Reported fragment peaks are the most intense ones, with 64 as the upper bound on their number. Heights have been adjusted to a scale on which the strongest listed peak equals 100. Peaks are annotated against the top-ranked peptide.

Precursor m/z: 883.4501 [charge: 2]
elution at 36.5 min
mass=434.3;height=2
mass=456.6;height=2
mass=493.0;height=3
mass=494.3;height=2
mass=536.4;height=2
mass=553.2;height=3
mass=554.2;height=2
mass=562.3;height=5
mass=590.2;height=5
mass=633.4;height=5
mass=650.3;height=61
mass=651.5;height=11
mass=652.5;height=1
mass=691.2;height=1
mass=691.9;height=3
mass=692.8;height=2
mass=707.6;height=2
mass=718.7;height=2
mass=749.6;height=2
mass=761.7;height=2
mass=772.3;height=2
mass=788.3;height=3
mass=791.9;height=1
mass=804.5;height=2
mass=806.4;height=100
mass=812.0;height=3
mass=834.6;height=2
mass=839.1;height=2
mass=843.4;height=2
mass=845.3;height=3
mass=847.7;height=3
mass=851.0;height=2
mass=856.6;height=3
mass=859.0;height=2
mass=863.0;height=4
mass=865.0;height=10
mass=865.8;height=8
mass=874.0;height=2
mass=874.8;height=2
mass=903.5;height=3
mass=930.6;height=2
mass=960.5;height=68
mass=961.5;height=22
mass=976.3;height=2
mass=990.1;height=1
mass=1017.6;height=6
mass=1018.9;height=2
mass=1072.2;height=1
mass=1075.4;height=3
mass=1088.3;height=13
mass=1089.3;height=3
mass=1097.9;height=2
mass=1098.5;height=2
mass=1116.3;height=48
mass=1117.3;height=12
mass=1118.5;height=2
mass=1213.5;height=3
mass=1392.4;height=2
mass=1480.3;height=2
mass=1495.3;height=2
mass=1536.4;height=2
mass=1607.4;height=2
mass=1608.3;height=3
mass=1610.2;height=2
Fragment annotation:
553.2,y5
650.3,y6 +P
749.6,y7 +V
903.5,y9 +PG
960.5,y10 +G
1075.4,y11 +D
562.3,b4
1017.6,b9
1116.3,b10 +V
1213.5,b11 +P
633.4,y6-NH3
845.3,b7-H2O
806.4,y8 or b6
554.2,y5 isotope
961.5,y10 isotope
1117.3,b10 isotope
Possible identities:
1. (tmt)-GSSTEDGPGVPPPSPR (prob. 0.99)
Theoretical neutral mass: 1764.8845 Da
Precursor error: +0.6 ppm
Backbone bonds with an ion: 7 of 15
Protein match: SH3 and multiple ankyrin repeat domains protein 1 (Shank1, D3YZU1)
Position in protein: 1515-1530
Neutral mass: 1764.886 Da
Residues the ladder does not order: G1-T4, P8-G9, P12-R16

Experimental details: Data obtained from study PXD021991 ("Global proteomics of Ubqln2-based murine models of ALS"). Species listed for the study: Homo sapiens and Mus musculus. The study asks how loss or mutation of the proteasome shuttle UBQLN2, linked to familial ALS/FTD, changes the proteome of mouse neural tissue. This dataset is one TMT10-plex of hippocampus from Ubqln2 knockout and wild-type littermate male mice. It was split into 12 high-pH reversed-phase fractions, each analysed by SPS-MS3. Conditions of this sample: material: hippocampus; tmt channels: Ubqln2 knockout and wild type littermates mixed; method: TMT10-plex SPS-MS3, Orbitrap Fusion; fraction: 5. The sample was digested using trypsin. Fragmentation method: CID. Expect fragment mass errors of up to 0.5 m/z.